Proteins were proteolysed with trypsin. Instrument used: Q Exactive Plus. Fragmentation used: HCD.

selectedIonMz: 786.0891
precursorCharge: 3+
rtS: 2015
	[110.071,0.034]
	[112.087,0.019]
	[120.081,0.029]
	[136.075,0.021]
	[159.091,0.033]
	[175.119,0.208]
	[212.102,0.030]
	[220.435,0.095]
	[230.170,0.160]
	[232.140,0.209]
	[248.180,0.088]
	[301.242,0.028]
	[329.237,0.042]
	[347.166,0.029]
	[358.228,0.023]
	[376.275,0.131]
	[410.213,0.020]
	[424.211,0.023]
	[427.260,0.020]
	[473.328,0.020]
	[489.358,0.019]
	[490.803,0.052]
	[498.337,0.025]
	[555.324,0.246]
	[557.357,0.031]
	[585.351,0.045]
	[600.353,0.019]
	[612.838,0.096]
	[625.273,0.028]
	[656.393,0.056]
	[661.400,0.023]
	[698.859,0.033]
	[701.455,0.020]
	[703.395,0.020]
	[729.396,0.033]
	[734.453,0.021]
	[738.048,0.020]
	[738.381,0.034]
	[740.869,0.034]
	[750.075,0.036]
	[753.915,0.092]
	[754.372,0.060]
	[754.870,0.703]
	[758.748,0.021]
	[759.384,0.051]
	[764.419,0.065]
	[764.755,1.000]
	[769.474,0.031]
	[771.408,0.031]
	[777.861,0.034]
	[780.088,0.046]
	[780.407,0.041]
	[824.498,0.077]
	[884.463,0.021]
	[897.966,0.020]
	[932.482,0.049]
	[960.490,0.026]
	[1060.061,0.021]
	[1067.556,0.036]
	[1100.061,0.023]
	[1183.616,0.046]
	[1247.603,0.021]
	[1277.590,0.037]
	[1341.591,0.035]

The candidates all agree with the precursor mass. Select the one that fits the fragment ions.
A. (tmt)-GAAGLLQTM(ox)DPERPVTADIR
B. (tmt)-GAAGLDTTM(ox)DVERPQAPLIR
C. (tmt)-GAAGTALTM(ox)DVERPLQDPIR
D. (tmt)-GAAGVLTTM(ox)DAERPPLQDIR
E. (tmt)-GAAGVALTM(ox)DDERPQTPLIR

E = (tmt)-GAAGVALTM(ox)DDERPQTPLIR. Match counts for b and y ions: 2 for A, 4 for B, 2 for C, 3 for D and 11 for E.

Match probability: 99%
Fragment ions: 175.119 [y1 +R], 498.337 [y4 +PLI], 824.498 [y7 +PQT], 490.803 [y8++ +R], 555.324 [y9++ +E], 612.838 [y10++ +D], 358.228 [b2 +(tmt)-GA], 585.351 [b5 +AGV], 656.393 [b6 +A], 769.474 [b7 +L], 1247.603 [b11], 1183.616 [b11-CH4SO], 557.357 [a5], 764.755 [precursor-CH4SO+++], 780.088 [precursor-H2O+++], 780.407 [precursor-NH3+++], 112.087 [immonium R-NH3], 230.170 [intact tag]